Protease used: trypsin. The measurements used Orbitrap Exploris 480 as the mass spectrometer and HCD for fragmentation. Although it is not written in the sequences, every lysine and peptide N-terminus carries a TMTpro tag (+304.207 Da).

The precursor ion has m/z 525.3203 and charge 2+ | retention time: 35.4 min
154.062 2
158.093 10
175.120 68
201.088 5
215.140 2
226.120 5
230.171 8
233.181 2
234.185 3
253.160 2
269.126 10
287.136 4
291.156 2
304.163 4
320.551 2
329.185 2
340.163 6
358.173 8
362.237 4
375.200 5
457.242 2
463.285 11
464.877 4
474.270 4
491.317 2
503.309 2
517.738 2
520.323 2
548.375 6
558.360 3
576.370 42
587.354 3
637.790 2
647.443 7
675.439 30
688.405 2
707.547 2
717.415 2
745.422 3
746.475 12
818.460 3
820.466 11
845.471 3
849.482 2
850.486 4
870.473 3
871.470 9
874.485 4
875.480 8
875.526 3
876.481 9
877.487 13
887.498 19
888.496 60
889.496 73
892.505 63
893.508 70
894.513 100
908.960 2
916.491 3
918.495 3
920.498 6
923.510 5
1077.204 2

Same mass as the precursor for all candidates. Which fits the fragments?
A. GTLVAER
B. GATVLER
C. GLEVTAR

A
Matched b and y ions: 12 for A, 6 for B and 4 for C.

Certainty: secure, 99%
Ions assigned: 175.120 -> y1 +R, 304.163 -> y2 +E, 375.200 -> y3 +A, 474.270 -> y4 +V, 587.354 -> y5 +L, 688.405 -> y6 +T, 362.237 -> b1 +G, 463.285 -> b2 +T, 576.370 -> b3 +L, 675.439 -> b4 +V, 746.475 -> b5 +A, 875.526 -> b6 +E, 158.093 -> y1-NH3, 287.136 -> y2-NH3, 358.173 -> y3-NH3, 457.242 -> y4-NH3, 558.360 -> b3-H2O, 548.375 -> a3, 647.443 -> a4